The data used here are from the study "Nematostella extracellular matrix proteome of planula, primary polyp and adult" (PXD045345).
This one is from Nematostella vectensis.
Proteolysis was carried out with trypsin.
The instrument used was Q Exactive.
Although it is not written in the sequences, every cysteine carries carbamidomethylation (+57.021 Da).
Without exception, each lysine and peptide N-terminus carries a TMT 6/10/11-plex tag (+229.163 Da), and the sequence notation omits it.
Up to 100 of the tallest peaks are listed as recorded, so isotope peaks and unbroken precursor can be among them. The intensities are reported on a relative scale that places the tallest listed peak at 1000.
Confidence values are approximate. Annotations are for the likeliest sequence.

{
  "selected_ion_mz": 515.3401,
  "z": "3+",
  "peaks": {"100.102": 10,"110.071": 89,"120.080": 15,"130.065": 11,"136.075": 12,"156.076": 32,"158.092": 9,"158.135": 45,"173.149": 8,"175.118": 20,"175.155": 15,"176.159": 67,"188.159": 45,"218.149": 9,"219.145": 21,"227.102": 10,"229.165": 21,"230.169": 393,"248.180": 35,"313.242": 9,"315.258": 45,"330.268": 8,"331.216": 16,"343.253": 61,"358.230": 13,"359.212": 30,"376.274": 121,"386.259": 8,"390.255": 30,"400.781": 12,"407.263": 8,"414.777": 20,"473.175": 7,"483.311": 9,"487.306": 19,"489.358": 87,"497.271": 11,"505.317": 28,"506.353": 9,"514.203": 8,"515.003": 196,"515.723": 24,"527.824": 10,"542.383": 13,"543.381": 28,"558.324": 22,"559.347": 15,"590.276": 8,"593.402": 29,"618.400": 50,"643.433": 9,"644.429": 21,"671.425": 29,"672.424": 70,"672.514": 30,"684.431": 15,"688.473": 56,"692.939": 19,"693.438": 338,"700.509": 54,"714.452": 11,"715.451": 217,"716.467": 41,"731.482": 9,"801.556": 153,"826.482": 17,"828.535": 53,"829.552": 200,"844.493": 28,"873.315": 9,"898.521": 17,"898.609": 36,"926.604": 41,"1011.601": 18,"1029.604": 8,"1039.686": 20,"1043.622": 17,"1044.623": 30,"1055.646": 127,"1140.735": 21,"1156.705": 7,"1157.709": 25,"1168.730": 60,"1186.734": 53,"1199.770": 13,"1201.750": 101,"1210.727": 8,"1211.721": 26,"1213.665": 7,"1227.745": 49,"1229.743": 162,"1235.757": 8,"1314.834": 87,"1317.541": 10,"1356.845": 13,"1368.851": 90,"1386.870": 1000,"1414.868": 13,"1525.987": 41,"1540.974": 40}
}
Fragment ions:
376.274 → y1
489.358 → y2
618.400 → y3
715.451 → y4
358.230 → y4^2
844.493 → y5
1201.750 → y6
343.253 → b1
700.509 → b2
829.552 → b3
926.604 → b4
1055.646 → b5
1168.730 → b6
826.482 → y5-H2O
315.258 → a1
672.514 → a2
801.556 → a3
898.609 → a4
1140.735 → a6
230.169 → intact tag
Sequence: IKEPELK
Chance of being right: 99%
Mods: only the fixed ones | Molecular formula: C63[13C]12H129N12[15N]3O18 | Backbone bonds with an ion: 6 of 6 | Source protein: UDENN domain-containing protein (NEMVEDRAFT_v1g200924, A7RR92) | Location: 605-611 | Species: Nematostella vectensis